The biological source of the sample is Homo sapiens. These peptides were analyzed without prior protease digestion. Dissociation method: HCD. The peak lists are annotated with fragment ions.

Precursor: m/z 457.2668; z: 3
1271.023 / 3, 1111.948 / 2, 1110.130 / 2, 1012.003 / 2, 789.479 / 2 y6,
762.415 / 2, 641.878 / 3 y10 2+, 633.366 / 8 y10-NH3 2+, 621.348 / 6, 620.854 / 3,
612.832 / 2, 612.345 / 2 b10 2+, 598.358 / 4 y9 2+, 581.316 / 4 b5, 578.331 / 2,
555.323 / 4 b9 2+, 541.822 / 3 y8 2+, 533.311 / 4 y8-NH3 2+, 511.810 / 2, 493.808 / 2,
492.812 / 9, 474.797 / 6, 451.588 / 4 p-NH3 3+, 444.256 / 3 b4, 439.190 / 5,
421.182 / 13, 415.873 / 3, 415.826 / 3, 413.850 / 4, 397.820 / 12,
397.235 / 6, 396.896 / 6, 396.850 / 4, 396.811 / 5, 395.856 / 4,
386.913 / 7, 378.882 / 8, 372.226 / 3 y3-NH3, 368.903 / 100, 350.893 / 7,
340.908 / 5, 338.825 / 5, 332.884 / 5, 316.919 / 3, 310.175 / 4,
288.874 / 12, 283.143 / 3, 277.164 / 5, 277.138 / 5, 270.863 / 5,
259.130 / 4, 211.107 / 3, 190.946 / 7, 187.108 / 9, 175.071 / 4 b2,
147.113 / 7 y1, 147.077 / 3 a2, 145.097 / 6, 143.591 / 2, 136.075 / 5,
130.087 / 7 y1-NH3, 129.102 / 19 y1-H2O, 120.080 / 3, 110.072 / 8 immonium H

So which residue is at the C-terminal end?
K, that is, lysine.

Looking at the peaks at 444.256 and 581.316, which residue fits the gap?
The spacing comes out at 137.060. That corresponds to histidine (H), residue mass 137.059.

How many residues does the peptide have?
The peptide has 11 residues.

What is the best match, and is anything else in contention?
SSIRHMIRKNK - 0.99

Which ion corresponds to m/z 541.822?
m/z 541.822 is labelled y8 2+, which refers to the last 8 residues (RHMIRKNK), charge 2+.

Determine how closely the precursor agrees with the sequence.
Theoretical m/z 457.2664; mass error +1.0 ppm.